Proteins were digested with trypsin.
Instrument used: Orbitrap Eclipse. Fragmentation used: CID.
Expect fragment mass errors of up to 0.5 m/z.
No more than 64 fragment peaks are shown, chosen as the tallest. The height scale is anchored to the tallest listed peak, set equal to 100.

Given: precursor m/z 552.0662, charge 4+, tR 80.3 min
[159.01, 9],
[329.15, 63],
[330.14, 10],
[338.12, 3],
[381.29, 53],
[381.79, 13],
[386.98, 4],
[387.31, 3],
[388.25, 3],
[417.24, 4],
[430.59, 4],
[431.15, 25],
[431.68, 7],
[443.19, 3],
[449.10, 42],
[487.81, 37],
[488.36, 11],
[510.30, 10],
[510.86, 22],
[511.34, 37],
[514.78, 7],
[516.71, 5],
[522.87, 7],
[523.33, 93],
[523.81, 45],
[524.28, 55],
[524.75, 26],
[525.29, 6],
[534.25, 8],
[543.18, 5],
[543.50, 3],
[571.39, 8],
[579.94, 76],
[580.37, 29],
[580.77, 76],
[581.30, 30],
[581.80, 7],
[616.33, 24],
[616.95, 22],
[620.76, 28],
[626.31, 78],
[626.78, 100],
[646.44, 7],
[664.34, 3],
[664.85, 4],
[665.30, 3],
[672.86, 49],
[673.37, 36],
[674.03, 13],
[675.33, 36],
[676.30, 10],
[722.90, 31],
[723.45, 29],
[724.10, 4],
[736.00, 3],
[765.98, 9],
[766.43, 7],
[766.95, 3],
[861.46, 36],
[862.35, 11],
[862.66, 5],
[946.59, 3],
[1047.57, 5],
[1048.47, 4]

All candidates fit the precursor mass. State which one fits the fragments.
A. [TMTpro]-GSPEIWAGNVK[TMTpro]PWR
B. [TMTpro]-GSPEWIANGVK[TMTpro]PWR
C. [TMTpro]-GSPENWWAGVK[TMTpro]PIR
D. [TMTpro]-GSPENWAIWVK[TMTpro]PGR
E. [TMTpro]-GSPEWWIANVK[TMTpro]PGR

E: [TMTpro]-GSPEWWIANVK[TMTpro]PGR. b and y ions with a match: 8 for A, 11 for B, 7 for C, 11 for D and 14 for E.

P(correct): 0.99
Fragment matches:
| m/z | ion |
|---|---|
| 329.15 | y3 |
| 381.29 | y4++ |
| 487.81 | y6++ |
| 523.33 | y7++ |
| 579.94 | y8++ |
| 672.86 | y9++ |
| 765.98 | y10++ |
| 511.34 | y10+++ |
| 675.33 | b4 |
| 861.46 | b5 |
| 1047.57 | b6 |
| 581.30 | b7++ |
| 616.33 | b8++ |
| 722.90 | b10++ |
| 449.10 | b2 or y9+++ |
| 159.01 | immonium W |
| 676.30 | b4 isotope |
| 862.35 | b5 isotope |
| 1048.47 | b6 isotope |